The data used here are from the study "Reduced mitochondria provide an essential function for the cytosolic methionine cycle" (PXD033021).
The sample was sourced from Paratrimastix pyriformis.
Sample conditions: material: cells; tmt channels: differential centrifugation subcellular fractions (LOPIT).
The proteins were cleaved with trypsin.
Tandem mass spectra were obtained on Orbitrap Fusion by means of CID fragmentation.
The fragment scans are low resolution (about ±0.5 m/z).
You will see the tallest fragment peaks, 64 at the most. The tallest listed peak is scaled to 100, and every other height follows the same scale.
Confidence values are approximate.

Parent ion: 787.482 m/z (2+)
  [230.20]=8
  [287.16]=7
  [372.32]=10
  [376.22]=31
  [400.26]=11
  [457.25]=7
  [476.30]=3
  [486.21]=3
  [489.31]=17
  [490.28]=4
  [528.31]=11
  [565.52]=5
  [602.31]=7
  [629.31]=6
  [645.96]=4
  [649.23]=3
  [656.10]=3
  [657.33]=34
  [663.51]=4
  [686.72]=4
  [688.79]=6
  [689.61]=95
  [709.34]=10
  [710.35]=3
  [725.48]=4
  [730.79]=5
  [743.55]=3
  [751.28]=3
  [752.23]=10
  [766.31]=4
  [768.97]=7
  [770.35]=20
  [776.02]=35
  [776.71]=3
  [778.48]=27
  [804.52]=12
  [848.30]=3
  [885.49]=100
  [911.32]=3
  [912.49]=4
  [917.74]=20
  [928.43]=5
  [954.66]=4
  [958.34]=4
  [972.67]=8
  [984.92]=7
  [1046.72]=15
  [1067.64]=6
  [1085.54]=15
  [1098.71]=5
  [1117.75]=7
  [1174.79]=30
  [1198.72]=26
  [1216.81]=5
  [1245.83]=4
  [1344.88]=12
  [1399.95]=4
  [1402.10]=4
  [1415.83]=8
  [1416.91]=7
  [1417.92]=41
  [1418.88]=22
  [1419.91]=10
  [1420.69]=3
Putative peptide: [+229.1629]-GIGAELDSLLK[+229.1629] (99%)
Calculated mass: 1572.9493 Da
Explained intensity: 65%
Neutral mass: 1572.949 Da
Residues whose order the peaks leave open: none
Matched peaks:
b1 287.16
a2 372.32
y1 376.22
b2 400.26
b3 457.25
y2 489.31
y2 isotope 490.28
b4 528.31
y3 602.31
a5 629.31
b5 657.33
y4 689.61
b6 770.35
parent-H2O++ 778.48
y5 804.52
b7 885.49
y6 917.74
b8-H2O 954.66
b8 972.67
y7 1046.72
b9-H2O 1067.64
b9 1085.54
y8 1117.75
y9 1174.79
b10 1198.72